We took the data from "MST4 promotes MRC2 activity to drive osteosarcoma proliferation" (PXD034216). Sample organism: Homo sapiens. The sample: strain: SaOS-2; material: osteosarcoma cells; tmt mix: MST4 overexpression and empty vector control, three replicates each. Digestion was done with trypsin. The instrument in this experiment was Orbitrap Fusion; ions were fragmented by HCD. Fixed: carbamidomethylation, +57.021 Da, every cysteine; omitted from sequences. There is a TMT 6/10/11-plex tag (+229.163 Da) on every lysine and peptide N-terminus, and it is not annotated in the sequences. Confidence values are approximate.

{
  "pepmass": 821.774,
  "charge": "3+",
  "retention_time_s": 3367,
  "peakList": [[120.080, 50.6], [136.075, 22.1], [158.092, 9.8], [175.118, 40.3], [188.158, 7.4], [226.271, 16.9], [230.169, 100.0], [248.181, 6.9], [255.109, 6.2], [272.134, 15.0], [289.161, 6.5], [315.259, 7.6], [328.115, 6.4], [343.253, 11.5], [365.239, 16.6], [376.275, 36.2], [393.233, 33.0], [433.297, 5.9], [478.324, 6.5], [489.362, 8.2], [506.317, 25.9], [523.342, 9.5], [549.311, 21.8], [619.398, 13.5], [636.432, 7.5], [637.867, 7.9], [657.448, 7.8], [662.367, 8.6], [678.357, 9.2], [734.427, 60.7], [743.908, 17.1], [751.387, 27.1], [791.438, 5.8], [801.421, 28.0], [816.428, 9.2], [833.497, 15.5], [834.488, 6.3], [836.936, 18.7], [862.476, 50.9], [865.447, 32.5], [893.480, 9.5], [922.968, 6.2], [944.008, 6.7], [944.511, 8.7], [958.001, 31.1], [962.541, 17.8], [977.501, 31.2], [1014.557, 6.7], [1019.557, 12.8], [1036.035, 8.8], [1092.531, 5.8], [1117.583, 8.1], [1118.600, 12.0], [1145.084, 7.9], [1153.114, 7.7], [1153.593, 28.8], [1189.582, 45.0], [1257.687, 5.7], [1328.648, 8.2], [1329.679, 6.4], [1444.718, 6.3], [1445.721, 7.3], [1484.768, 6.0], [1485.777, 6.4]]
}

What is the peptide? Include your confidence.
- YLIDVEGVRPDDAIELFNR 99%

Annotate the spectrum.
175.118 -> y1+, 289.161 -> y2+, 549.311 -> y4+, 678.357 -> y5+, 791.438 -> y6+, 862.476 -> y7+, 977.501 -> y8+, 1092.531 -> y9+, 1189.582 -> y10+, 751.387 -> y13++, 865.447 -> y15++, 922.968 -> y16++, 1036.035 -> y18++, 393.233 -> b1+, 506.317 -> b2+, 619.398 -> b3+, 734.427 -> b4+, 833.497 -> b5+, 962.541 -> b6+, 1019.557 -> b7+, 637.867 -> b9++, 743.908 -> b11++, 801.421 -> b12++, 836.936 -> b13++, 893.480 -> b14++, 958.001 -> b15++, 158.092 -> y1-NH3+, 272.134 -> y2-NH3+, 1328.648 -> y11-NH3+, 1257.687 -> b9-NH3+, 365.239 -> a1+, 478.324 -> a2+, 328.115 -> int(PDD), 120.080 -> immonium F, 136.075 -> immonium Y, 230.169 -> whole tag

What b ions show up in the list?
b1, b2, b3, b4, b5, b6, b7, b9, b11, b12, b13, b14 and b15.

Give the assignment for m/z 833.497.
For m/z 833.497, the assignment is b5+: the first 5 residues (YLIDV), charge 1+.

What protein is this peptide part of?
RNA/RNP complex-1-interacting phosphatase (DUSP11, O75319), residues 166 to 184.

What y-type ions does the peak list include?
y1, y2, y4, y5, y6, y7, y8, y9, y10, y13, y15, y16 and y18.